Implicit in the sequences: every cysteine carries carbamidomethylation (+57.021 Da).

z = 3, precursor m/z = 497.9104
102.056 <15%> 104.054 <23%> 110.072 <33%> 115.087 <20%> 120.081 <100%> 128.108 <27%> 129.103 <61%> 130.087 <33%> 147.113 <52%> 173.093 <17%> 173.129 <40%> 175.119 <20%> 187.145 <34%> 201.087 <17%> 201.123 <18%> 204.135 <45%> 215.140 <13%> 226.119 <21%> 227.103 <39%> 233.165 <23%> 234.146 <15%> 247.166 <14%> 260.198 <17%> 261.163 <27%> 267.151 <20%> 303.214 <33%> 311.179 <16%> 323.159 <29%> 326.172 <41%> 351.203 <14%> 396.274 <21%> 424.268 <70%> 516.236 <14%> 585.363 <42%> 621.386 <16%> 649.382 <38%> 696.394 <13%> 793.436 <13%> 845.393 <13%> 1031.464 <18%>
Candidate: VTLFGEGCHGSLSK
Assignment confidence: probable
Close rivals: -
PTMs: only the fixed ones; Calculated mass: 1490.7188 Da; Precursor mass error: -6.3 ppm; Explained intensity: 36%; Bonds covered: 5 of 13; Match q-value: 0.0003; Protein's organism: Neurospora crassa
Peak annotations: 102.06 [imm(E)]; 110.07 [imm(H)]; 120.08 [imm(F)]; 129.10 [y1-H2O]; 130.09 [y1-NH3]; 147.11 [y1]; 173.13 [a2]; 201.12 [b2]; 234.15 [y2]; 516.24 [y10²⁺]; 845.39 [y8]; 1031.46 [y10]

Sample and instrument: Taxonomy: Neurospora crassa. Conditions of this sample: strain: FGSC 2489; genotype: wild type; medium: Vogel's salts, pre-grown on 2% sucrose; treatment: D-xylose; dose: 2 mM; time: 2 minute. Enzyme: trypsin. The data come from Q Exactive.